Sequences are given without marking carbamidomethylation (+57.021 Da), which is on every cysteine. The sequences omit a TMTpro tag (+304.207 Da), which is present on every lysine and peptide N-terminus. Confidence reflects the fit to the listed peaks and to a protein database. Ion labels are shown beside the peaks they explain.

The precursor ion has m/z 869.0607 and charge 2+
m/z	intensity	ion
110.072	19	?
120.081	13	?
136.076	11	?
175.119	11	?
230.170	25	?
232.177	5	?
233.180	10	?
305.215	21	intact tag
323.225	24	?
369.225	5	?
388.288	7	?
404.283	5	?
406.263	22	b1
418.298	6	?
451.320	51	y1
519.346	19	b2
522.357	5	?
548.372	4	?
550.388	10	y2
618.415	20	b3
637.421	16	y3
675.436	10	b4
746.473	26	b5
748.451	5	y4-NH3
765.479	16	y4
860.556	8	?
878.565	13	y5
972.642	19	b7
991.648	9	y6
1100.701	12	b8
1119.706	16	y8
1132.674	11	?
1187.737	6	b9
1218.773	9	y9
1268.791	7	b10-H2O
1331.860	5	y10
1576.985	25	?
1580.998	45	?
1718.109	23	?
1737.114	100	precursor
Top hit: TIVGALIQSVK (prob. 99%)
PTMs: only the fixed ones | Calculated monoisotopic mass: 1736.1057 Da | Precursor mass error: +0.7 ppm | Bond coverage: 10 of 10 | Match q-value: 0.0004 | Neutral mass: 1736.107 Da | Stretches of unproven order: none

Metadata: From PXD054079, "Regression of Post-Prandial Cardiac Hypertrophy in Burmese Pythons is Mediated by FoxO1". organism=Python bivittatus. Sample details: material: heart ventricle tissue; mixed: pooled feeding timepoints (TMT multiplex). The sample was digested using trypsin. The measurements were made on Q Exactive HF-X. Fragments with a clear isotope pattern were recalculated as singly charged ions.